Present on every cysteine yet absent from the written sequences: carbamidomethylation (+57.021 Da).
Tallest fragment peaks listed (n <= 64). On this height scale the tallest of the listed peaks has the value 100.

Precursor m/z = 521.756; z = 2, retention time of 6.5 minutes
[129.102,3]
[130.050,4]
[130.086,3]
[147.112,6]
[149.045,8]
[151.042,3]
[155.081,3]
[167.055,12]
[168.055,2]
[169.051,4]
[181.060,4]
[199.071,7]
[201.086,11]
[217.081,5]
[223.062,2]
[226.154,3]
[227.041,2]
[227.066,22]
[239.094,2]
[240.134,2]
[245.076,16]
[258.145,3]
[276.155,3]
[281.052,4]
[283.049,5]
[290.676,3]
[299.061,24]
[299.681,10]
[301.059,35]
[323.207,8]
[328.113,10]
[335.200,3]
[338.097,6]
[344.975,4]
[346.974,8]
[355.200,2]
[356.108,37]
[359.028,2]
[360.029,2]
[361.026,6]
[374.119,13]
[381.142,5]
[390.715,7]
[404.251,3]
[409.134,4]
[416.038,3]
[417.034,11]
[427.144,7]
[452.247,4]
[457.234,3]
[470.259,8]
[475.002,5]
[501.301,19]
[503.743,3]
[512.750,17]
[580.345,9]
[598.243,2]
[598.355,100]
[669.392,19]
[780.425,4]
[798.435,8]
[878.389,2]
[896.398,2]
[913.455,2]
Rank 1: EDEAPPKEK
Confidence: 0.99
PTMs: none; Explained intensity: 64%; Bonds covered: 8 of 8; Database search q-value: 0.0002; Observed mass: 1041.497 Da
Ion assignments:
y(1)-H2O 129.102
y(1)-NH3 130.086
y(1) 147.112
int(EA) 201.086
a(2) 217.081
int(PK) 226.154
b(2)-H2O 227.066
b(2) 245.076
y(2)-H2O 258.145
y(2) 276.155
y(5)-H2O++ 290.676
y(5)++ 299.681
int(PPK) 323.207
y(6)++ 335.200
b(3)-H2O 356.108
b(3) 374.119
y(7)-H2O++ 390.715
y(3) 404.251
b(4)-H2O 427.144
int(PPKE) 452.247
y(8)++ 457.234
y(4) 501.301
parent-H2O++ 512.750
y(5)-H2O 580.345
y(5) 598.355
y(6) 669.392
y(7)-H2O 780.425
y(7) 798.435
b(8)-H2O 878.389
b(8) 896.398
y(8) 913.455

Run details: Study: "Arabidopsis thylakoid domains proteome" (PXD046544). This one is from Arabidopsis thaliana. Thylakoids from rosettes solubilised with digitonin, fractions pelleted by differential centrifugation; short SDS-PAGE, in-gel trypsin digestion; C18 nanoLC 60 min gradient, Q Exactive HF data-dependent MS/MS, iRT peptides spiked. The peptides result from digestion with trypsin. The peptide ions were fragmented by HCD.